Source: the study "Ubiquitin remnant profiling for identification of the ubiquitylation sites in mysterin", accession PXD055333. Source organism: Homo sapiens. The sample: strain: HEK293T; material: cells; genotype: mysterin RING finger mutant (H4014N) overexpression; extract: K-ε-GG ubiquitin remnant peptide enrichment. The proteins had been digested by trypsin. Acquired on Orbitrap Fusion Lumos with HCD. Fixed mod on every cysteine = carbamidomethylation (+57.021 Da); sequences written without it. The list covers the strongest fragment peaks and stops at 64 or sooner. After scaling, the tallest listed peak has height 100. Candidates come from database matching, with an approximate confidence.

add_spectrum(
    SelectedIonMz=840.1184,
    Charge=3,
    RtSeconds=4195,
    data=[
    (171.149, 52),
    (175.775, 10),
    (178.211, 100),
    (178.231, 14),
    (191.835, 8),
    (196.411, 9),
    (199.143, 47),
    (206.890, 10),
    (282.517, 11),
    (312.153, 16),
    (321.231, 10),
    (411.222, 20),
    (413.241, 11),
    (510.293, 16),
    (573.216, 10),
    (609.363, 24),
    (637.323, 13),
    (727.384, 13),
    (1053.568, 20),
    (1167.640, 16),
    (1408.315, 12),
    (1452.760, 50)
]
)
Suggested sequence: VVVDPVVTEQPSTSSAAK(gg)TFITK
P(correct): 90%
Mods: a diglycine remnant of ubiquitin on K18; Chemical formula: C111H184N28O38; Theoretical neutral mass: 2517.3326 Da; Error: +0.3 ppm; Intensity explained: 42%; Bonds covered: 5 of 22; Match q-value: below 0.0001; Protein match: PH-interacting protein (PHIP, Q8WWQ0); Location: 1511-1533; Neutral mass: 2517.333 Da; Stretches of unproven order: V3-D4, V7-T13, S14-K23
Peak identities: a2 171.15 | b2 199.14 | int(VVDP) 411.22 | b4 413.24 | b5 510.29 | b6 609.36 | y19 2+ 1053.57 | y10 1167.64